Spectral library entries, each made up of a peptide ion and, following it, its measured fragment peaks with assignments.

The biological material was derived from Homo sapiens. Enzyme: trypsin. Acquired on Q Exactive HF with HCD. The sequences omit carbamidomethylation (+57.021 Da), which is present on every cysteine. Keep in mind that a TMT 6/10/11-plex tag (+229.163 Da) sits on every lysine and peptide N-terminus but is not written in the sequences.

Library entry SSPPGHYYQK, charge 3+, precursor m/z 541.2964
<peaks>
- 110.072=999 H immonium
- 136.076=199 Y immonium
- 173.150=24
- 175.119=22
- 176.160=23
- 188.160=25
- 230.170=339 whole tag
- 230.176=23
- 237.150=93
- 248.181=75
- 251.147=28
- 273.135=42 HY-CO internal
- 289.207=20 a1
- 299.139=34
- 301.130=27 HY internal
- 317.202=80 b1
- 361.198=36
- 373.712=18
- 374.224=19
- 376.240=65 a2
- 376.276=216 y1
- 382.716=173
- 386.224=54 b2-H2O
- 396.714=107 b6++
- 404.234=398 b2
- 439.287=35
- 471.277=49
- 483.277=35 b3-H2O
- 486.324=24 y2-H2O
- 487.308=80 y2-NH3
- 501.287=33 b3
- 504.334=186 y2
- 609.828=19 y8++
- 627.366=116 a5
- 654.358=26
- 655.361=677 b5
- 667.398=251 y3
- 764.426=31 a6
- 792.420=34 b6
- 830.461=148 y4
</peaks>
Certainty: 0.99

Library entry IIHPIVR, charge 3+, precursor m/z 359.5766
<peaks>
- 110.072=999 H immonium
- 115.087=29
- 116.071=28
- 120.081=71
- 123.117=74
- 136.076=32
- 142.098=48
- 145.050=68
- 158.093=54 y1-NH3
- 173.150=40
- 175.119=280 y1
- 183.149=163 PI-CO internal
- 185.165=30
- 186.153=37
- 188.160=34
- 193.138=29
- 202.107=288
- 209.700=50
- 211.144=78 PI internal
- 230.170=653 whole tag
- 230.177=106
- 242.666=57 y4++
- 248.181=230
- 248.187=26
- 257.161=82 y2-NH3
- 274.187=151 y2
- 315.259=216 a1
- 324.217=28
- 342.270=47
- 343.254=436 b1
- 365.239=77
- 376.276=112
- 387.272=217 y3
- 393.234=143
- 428.344=63 a2
- 456.338=233 b2
- 478.324=25
- 484.324=171 y4
- 489.360=53
- 506.318=81
</peaks>
Certainty: 0.99

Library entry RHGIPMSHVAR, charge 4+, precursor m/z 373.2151
<peaks>
- 110.072=999 H immonium
- 115.087=65
- 116.071=53
- 143.118=63
- 153.102=58
- 158.093=134 y1-NH3
- 175.119=345 y1
- 179.093=60
- 185.127=81
- 209.140=55
- 225.098=143 SH internal
- 229.130=88 y2-NH3
- 230.170=137 whole tag
- 239.658=52
- 241.645=79 y4++
- 246.156=183 y2
- 253.655=58 b2-NH3++
- 290.680=207 b3++
- 324.711=60
- 333.224=530
- 345.225=268 y3
- 347.222=267 b4++
- 359.220=101
- 381.751=78
- 395.748=199 b5++
- 417.269=55
- 430.257=130
- 447.271=115
- 461.269=78 b6++
- 482.284=81 y4
- 490.787=56
- 495.779=57 b7-H2O++
- 501.293=99
- 563.326=83 b3-NH3
- 569.316=80 y5
- 590.372=91
- 665.441=72 a4
- 668.317=89
- 676.410=75 b4-NH3
- 693.436=67 b4
</peaks>
Certainty: 0.99

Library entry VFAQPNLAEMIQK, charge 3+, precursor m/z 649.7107
<peaks>
- 110.072=45
- 120.081=95 F immonium
- 136.076=40
- 167.082=117
- 184.108=127 PN-CO internal
- 185.129=30 LA internal
- 201.087=62 AE internal
- 209.092=33
- 212.103=462 PN internal
- 217.137=46
- 230.170=424 whole tag
- 230.177=41
- 274.176=25
- 280.166=101
- 301.244=81 a1
- 325.187=85 PNL internal
- 329.238=184 b1
- 338.205=26
- 351.203=31
- 376.276=394 y1
- 443.753=37
- 448.313=24 a2
- 476.307=266 b2
- 486.324=60 y2-H2O
- 487.308=133 y2-NH3
- 500.295=131
- 504.334=438 y2
- 519.349=45 a3
- 547.345=417 b3
- 564.371=142
- 617.419=180 y3
- 647.408=142 a4
- 658.375=26 b4-NH3
- 675.403=999 b4
- 748.459=97 y4
- 869.472=32 b6-NH3
- 877.501=56 y5
- 886.499=232 b6
- 948.539=41 y6
- 999.580=26 b7
</peaks>
Certainty: 0.99

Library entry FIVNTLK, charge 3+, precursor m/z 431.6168
<peaks>
- 110.072=66
- 120.081=48 F immonium
- 136.039=35
- 157.126=47
- 159.092=45
- 171.077=35
- 173.150=43
- 187.144=63
- 208.895=34
- 230.170=683 whole tag
- 230.177=98
- 231.668=35
- 248.181=56
- 313.244=40
- 318.234=77
- 331.254=33
- 343.261=43
- 349.244=210 a1
- 359.249=37 y1-NH3
- 375.272=34
- 376.237=33
- 376.276=999 y1
- 377.239=787 b1
- 384.296=48
- 386.260=46
- 394.265=39
- 441.318=78
- 442.329=71
- 455.333=37
- 462.328=215 a2
- 489.360=282 y2
- 490.323=851 b2
- 513.367=141
- 561.396=69 a3
- 589.392=294 b3
- 590.408=49 y3
- 612.435=65
- 675.440=41 a4
- 703.435=189 b4
- 743.466=33
</peaks>
Certainty: 0.90
Competing matches: FLVNTLK [0.05]

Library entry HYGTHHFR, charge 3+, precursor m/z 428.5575
<peaks>
- 110.072=999 H immonium
- 111.056=27
- 112.087=28 R-NH3 immonium
- 115.087=22
- 116.071=26
- 120.081=40 F immonium
- 136.076=140 Y immonium
- 156.077=28
- 158.093=39 y1-NH3
- 167.055=33
- 167.104=24
- 170.121=50
- 173.150=29
- 175.119=161 y1
- 176.160=48
- 185.127=76
- 188.160=29
- 209.260=64
- 216.044=35
- 220.645=41
- 230.127=35 y3++
- 230.170=333 whole tag
- 230.176=22
- 244.039=39
- 247.197=45
- 248.181=27
- 257.140=30 HF-CO internal
- 258.099=27
- 273.212=27
- 275.125=22 HH internal
- 275.192=23
- 285.134=34 HF internal
- 322.187=76 y2
- 339.235=45 a1
- 359.028=132
- 367.229=133 b1
- 376.276=76
- 459.246=102 y3
- 542.366=22
- 587.314=32 b3
</peaks>
Certainty: 0.95